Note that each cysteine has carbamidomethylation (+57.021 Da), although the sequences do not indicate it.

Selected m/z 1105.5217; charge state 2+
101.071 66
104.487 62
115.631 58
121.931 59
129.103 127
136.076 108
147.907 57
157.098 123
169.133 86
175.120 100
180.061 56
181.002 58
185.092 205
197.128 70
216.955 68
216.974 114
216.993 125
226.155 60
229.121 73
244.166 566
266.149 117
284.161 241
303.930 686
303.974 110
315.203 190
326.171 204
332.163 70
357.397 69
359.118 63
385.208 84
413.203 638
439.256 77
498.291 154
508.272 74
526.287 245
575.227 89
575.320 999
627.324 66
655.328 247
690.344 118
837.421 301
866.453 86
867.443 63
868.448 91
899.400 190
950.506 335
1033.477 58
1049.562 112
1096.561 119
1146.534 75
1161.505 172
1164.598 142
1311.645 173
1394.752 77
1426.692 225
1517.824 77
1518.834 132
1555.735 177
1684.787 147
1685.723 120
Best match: SPVELEEDFDVIFDPYAPK
Estimated probability: 90%
Matched intensity: 69%; Backbone bonds with an ion: 15 of 18; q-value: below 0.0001; Organism: Mus musculus; Precursor neutral mass: 2209.029 Da; Residues whose order the peaks leave open: S1-P2, P15-Y16, P18-K19
Peaks accounted for: y2 244.166; y3 315.203; y5 575.320; y6 690.344; y7 837.421; y8 950.506; y9 1049.562; y10 1164.598; y12 1426.692; y13 1555.735; y14 1684.787; b2 185.092; b3 284.161; b4 413.203; b5 526.287; b6 655.328; b8 899.400; b10 1161.505; y1-H2O 129.103; y2-H2O 226.155; b3-H2O 266.149; b5-H2O 508.272; a2 157.098; a4 385.208; a5 498.291; int. PV-CO 169.133; int. PV 197.128; int. VE 229.121; int. PVE 326.171; int. PYA 332.163; int. PVEL 439.256; immonium Y 136.076

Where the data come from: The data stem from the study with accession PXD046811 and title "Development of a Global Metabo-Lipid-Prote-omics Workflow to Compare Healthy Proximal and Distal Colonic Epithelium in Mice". Source organism: Mus musculus. Proteolysis: trypsin. Acquisition: HCD on Q Exactive HF-X.